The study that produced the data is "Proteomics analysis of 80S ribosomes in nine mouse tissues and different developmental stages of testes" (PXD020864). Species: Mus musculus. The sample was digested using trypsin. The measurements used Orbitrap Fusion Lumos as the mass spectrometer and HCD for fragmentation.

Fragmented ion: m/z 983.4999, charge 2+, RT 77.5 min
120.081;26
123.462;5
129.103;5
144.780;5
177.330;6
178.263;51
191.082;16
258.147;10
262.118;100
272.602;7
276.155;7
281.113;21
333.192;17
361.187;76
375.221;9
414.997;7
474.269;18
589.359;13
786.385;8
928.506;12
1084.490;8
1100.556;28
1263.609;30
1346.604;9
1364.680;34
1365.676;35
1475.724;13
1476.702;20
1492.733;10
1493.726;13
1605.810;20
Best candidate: [Carbamyl]-FAVLQTYGDTTHTLVEK
P(correct): 0.90
Modified residues: carbamylation on the N-terminus | Intensity explained: 75% | Cleavages seen: 11 of 16 | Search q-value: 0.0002 | From protein: 4-hydroxyphenylpyruvate dioxygenase (Hpd, P49429) | Location: 133-149 | Protein's organism: Mus musculus | Order not shown by the fragments: G8-D9, T10-H12, T13-L14, E16-K17
Annotation: y2 276.155; y3 375.221; y5 589.359; y8 928.506; y10 1100.556; y11 1263.609; y12 1364.680; y13 1492.733; y14 1605.810; b1 191.082; b2 262.118; b3 361.187; b4 474.269; y1-H2O 129.103; y2-H2O 258.147; a3 333.192; imm F 120.081; y12 13C 1365.676; y13 13C 1493.726